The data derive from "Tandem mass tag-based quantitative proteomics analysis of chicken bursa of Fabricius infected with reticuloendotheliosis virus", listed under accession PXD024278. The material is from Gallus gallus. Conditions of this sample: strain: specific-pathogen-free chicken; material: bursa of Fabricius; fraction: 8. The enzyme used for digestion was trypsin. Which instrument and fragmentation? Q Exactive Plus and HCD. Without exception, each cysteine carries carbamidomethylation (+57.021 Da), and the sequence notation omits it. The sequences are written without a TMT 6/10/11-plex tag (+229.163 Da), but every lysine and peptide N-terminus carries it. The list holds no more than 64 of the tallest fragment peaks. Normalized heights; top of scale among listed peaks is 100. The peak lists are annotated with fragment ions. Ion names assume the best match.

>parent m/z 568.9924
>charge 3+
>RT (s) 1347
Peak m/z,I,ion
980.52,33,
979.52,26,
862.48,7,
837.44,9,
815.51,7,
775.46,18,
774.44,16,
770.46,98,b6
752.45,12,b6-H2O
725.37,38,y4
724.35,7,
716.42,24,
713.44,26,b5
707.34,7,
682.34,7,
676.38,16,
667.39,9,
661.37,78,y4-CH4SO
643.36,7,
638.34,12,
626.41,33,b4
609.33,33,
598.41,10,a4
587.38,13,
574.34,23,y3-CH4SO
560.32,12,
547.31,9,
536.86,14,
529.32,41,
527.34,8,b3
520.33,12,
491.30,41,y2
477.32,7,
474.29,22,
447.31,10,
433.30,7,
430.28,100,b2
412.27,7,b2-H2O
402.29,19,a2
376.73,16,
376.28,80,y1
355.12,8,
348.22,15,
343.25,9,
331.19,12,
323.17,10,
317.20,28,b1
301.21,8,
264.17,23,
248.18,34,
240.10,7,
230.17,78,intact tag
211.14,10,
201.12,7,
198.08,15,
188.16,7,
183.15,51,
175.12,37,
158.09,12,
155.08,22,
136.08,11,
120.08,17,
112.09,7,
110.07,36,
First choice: SIPVSGPISM[Oxidation]DK (99%)
Precursor mass error: +1.2 ppm
Bonds covered: 9 of 11
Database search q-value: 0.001